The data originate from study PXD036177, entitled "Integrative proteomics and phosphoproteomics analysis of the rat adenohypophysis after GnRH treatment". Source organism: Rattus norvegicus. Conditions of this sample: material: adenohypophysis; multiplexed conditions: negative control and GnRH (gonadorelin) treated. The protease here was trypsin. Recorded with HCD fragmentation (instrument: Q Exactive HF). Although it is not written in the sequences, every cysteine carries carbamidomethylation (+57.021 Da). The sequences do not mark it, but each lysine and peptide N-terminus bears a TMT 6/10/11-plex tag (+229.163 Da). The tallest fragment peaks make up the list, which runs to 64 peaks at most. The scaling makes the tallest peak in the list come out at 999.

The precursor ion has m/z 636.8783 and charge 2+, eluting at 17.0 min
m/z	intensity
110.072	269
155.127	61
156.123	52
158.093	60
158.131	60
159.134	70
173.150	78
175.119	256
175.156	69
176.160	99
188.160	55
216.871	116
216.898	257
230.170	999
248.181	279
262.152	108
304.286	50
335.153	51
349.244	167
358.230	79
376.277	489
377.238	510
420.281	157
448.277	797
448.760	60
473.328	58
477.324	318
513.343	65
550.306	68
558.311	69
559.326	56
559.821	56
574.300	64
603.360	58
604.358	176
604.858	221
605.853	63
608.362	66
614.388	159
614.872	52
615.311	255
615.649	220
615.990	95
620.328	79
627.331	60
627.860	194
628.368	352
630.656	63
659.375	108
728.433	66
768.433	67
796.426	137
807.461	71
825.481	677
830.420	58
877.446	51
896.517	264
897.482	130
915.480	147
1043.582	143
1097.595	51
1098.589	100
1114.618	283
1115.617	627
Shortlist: {"FAPNHTK": "99%"}
Modified residues: only the fixed ones; Chemical formula: C53[13C]8H95N13[15N]2O14; Precursor mass error: +2.2 ppm; Share of listed intensity explained: 52%; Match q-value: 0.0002; Observed mass: 1271.742 Da; Order not shown by the fragments: none
Fragment ions: 230.170 intact tag | 448.277 b2 | 825.481 y5 | 377.238 b1 | 376.277 y1 | 628.368 precursor-NH3(2+) | 477.324 y2 | 110.072 imm H | 896.517 y6 | 349.244 a1 | 614.388 y3 | 420.281 a2 | 796.426 b5 | 897.482 b6 | 659.375 b4 | 807.461 y5-H2O | 768.433 a5 | 728.433 y4 | 448.760 y6(2+)